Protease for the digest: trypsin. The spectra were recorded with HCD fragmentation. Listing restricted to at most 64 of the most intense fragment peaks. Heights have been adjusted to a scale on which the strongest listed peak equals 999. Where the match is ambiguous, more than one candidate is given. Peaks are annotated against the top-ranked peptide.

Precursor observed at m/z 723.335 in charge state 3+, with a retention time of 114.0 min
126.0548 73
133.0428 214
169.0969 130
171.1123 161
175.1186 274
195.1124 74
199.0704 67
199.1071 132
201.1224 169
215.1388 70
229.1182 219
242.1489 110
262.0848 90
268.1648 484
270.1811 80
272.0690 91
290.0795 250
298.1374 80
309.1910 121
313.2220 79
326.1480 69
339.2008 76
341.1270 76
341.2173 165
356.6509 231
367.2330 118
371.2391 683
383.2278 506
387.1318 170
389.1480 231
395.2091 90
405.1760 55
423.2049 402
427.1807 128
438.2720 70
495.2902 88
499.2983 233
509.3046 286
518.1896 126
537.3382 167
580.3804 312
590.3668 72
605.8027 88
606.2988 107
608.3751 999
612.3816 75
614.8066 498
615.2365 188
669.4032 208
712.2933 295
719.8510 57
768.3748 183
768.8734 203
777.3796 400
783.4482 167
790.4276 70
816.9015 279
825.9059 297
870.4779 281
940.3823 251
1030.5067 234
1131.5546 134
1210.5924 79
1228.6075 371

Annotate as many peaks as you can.
175.1186: y_1
371.2391: y_3
499.2983: y_4
612.3816: y_5
669.4032: y_6
783.4482: y_7
870.4779: y_8
1030.5067: y_9
1131.5546: y_10
1228.6075: y_11
614.8066: y_11++
777.3796: y_14++
825.9059: y_15++
229.1182: b_2
389.1480: b_3
518.1896: b_4
615.2365: b_5
712.2933: b_6
940.3823: b_8
1210.5924: y_11-H2O
605.8027: y_11-H2O++
606.2988: y_11-NH3++
719.8510: y_13-H2O++
768.3748: y_14-H2O++
768.8734: y_14-NH3++
816.9015: y_15-H2O++
201.1224: a_2
171.1123: internal-GL
195.1124: internal-PP
199.1071: internal-PT
242.1489: internal-LQ
262.0848: internal-TC[Carbamidomethyl]
272.0690: internal-EC[Carbamidomethyl]-H2O
290.0795: internal-EC[Carbamidomethyl]
339.2008: internal-LQP
387.1318: internal-C[Carbamidomethyl]EP
423.2049: internal-PPPM
438.2720: internal-LQPV
133.0428: C(cam) immonium

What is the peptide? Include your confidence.
VEC[Carbamidomethyl]EPPPMPTC[Carbamidomethyl]SNGLQPVR
How sure: 0.99
Alternatives: none

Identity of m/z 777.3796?
The peak at m/z 777.3796 is the ion y_14++, which here means the last 14 residues (PPMPTCSNGLQPVR), charge 2+.

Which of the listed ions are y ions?
y1, y3, y4, y5, y6, y7, y8, y9, y10, y11, y14 and y15.

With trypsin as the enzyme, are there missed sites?
Missed cleavages: none.